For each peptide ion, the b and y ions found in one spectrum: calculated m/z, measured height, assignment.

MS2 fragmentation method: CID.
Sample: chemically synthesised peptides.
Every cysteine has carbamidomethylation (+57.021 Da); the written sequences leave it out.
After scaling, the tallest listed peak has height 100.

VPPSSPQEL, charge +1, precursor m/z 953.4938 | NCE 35
381.2133 1 b4
389.2031 2 y3
468.2453 12 b5
486.2558 48 y4
565.2980 2 b6
573.2878 15 y5
660.3199 1 y6
693.3566 7 b7
757.3727 47 y7
822.3992 38 b8
854.4254 100 y8

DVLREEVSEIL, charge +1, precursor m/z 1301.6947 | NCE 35
374.2286 1 y3
461.2606 1 y4
484.2878 3 b4
560.3290 1 y5
613.3304 4 b5
689.3716 1 y6
742.3730 12 b6
818.4142 1 y7
841.4414 4 b7
928.4734 5 b8
974.5153 4 y8
1057.5160 48 b9
1087.5994 6 y9
1170.6001 17 b10
1186.6677 100 y10

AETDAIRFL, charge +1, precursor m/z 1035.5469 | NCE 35
302.1347 1 b3
417.1616 1 b4
435.2714 2 y3
488.1987 6 b5
548.3555 3 y4
601.2828 5 b6
619.3926 100 y5
734.4196 5 y6
757.3839 31 b7
835.4672 62 y7
904.4523 46 b8
964.5098 1 y8

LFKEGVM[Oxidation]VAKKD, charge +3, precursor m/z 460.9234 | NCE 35
134.0448 1 y1
195.1310 1 b3 2+
231.1396 1 y4 2+
261.1598 11 b2
262.1397 10 y2
280.6738 1 y5 2+
288.1630 1 b5 2+
337.6972 1 b6 2+
354.1915 12 y6 2+
389.2547 3 b3
390.2347 4 y3
403.7257 3 y7 2+
411.2149 6 b7 2+
432.2364 8 y8 2+
461.2718 1 y4
496.7577 23 y9 2+
518.2973 3 b4
560.8052 100 y10 2+
575.3188 2 b5
624.3627 9 b11 2+
634.3394 83 y11 2+
674.3872 6 b6
707.3756 3 y6
806.4440 1 y7
821.4226 1 b7
863.4655 2 y8
920.4910 1 b8
991.5281 1 b9
992.5081 2 y9
1119.6230 1 b10
1120.6030 1 y10

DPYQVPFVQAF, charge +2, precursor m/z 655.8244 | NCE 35
213.0870 1 b2
237.1234 11 y2
365.1819 13 y3
376.1503 3 b3
464.2504 9 y4
504.2089 5 b4
603.2773 100 b5
611.3188 8 y5
700.3301 1 b6
708.3715 100 y6
807.4399 4 y7
847.3985 11 b7
935.4985 1 y8
946.4669 30 b8
1074.5255 26 b9
1098.5619 1 y9
1145.5626 14 b10
1195.6146 1 y10

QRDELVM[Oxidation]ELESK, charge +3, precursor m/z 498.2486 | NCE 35
143.0871 1 b2 2+
147.1128 2 y1
200.6006 1 b3 2+
234.1448 15 y2
238.6394 1 y4 2+
265.1219 1 b4 2+
285.1670 1 b2
303.1607 1 y5 2+
321.6639 10 b5 2+
363.1874 9 y3
371.1981 42 b6 2+
376.6784 45 y6 2+
400.1939 4 b3
426.2126 32 y7 2+
444.7158 29 b7 2+
476.2715 39 y4
482.7546 7 y8 2+
509.2371 4 b8 2+
529.2365 9 b4
547.2759 2 y9 2+
565.7792 12 b9 2+
605.3141 35 y5
630.3005 26 b10 2+
642.3206 65 b5
673.8165 6 b11 2+
682.8400 2 y11 2+
741.3890 20 b6
752.3495 100 y6
851.4179 7 y7
888.4244 1 b7
964.5020 1 y8
1017.4670 1 b8
1093.5446 1 y9